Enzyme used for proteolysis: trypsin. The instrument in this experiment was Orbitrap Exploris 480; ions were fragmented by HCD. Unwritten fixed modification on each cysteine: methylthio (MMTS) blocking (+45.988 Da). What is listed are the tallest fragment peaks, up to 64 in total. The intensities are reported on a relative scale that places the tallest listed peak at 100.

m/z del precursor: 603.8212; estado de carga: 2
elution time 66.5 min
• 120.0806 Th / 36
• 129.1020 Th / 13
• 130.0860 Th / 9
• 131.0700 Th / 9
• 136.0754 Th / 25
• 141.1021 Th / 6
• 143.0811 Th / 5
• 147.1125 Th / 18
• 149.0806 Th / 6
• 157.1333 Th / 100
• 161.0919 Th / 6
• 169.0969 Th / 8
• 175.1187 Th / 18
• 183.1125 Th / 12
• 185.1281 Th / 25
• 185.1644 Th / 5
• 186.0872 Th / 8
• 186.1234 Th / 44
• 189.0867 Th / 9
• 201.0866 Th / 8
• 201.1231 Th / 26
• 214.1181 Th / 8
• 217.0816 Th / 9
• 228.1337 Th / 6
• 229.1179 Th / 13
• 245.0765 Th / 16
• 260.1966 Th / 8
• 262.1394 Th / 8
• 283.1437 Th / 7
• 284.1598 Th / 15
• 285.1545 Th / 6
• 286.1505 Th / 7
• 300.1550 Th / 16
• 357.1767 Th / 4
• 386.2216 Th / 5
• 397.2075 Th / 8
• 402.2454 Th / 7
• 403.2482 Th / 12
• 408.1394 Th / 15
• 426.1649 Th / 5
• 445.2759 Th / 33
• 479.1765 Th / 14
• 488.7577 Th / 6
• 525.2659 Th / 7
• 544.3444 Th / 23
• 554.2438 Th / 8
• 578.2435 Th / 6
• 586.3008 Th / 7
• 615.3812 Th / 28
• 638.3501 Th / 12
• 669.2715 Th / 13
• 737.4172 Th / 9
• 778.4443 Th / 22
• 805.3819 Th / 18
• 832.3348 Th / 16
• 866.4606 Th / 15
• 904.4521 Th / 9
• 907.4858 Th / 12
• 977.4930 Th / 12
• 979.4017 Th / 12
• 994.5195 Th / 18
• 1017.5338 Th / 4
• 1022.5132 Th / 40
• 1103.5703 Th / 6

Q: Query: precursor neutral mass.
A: 1205.628 Da, where the mass equals 2 times (m/z − 1.00728).

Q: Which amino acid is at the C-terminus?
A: The residue is lysine (K).

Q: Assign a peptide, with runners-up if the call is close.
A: AIDEYAVGQLK
Confidence in the match: very strong, 99%

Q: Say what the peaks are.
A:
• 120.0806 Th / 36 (n/a)
• 129.1020 Th / 13 (y1-H2O)
• 130.0860 Th / 9 (y1-NH3)
• 131.0700 Th / 9 (n/a)
• 136.0754 Th / 25 (immonium Y)
• 141.1021 Th / 6 (n/a)
• 143.0811 Th / 5 (n/a)
• 147.1125 Th / 18 (y1)
• 149.0806 Th / 6 (n/a)
• 157.1333 Th / 100 (a2)
• 161.0919 Th / 6 (n/a)
• 169.0969 Th / 8 (n/a)
• 175.1187 Th / 18 (n/a)
• 183.1125 Th / 12 (n/a)
• 185.1281 Th / 25 (b2)
• 185.1644 Th / 5 (n/a)
• 186.0872 Th / 8 (n/a)
• 186.1234 Th / 44 (n/a)
• 189.0867 Th / 9 (n/a)
• 201.0866 Th / 8 (n/a)
• 201.1231 Th / 26 (n/a)
• 214.1181 Th / 8 (n/a)
• 217.0816 Th / 9 (n/a)
• 228.1337 Th / 6 (int. AVG)
• 229.1179 Th / 13 (n/a)
• 245.0765 Th / 16 (n/a)
• 260.1966 Th / 8 (y2)
• 262.1394 Th / 8 (n/a)
• 283.1437 Th / 7 (n/a)
• 284.1598 Th / 15 (n/a)
• 285.1545 Th / 6 (int. VGQ)
• 286.1505 Th / 7 (n/a)
• 300.1550 Th / 16 (b3)
• 357.1767 Th / 4 (n/a)
• 386.2216 Th / 5 (n/a)
• 397.2075 Th / 8 (n/a)
• 402.2454 Th / 7 (n/a)
• 403.2482 Th / 12 (n/a)
• 408.1394 Th / 15 (int. DEY)
• 426.1649 Th / 5 (n/a)
• 445.2759 Th / 33 (y4)
• 479.1765 Th / 14 (int. DEYA)
• 488.7577 Th / 6 (n/a)
• 525.2659 Th / 7 (n/a)
• 544.3444 Th / 23 (y5)
• 554.2438 Th / 8 (n/a)
• 578.2435 Th / 6 (n/a)
• 586.3008 Th / 7 (n/a)
• 615.3812 Th / 28 (y6)
• 638.3501 Th / 12 (n/a)
• 669.2715 Th / 13 (n/a)
• 737.4172 Th / 9 (n/a)
• 778.4443 Th / 22 (y7)
• 805.3819 Th / 18 (n/a)
• 832.3348 Th / 16 (n/a)
• 866.4606 Th / 15 (n/a)
• 904.4521 Th / 9 (n/a)
• 907.4858 Th / 12 (y8)
• 977.4930 Th / 12 (n/a)
• 979.4017 Th / 12 (n/a)
• 994.5195 Th / 18 (n/a)
• 1017.5338 Th / 4 (n/a)
• 1022.5132 Th / 40 (y9)
• 1103.5703 Th / 6 (n/a)

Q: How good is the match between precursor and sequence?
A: Error in ppm: -1.1 (calculated m/z 603.8219).

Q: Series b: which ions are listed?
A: b2 and b3.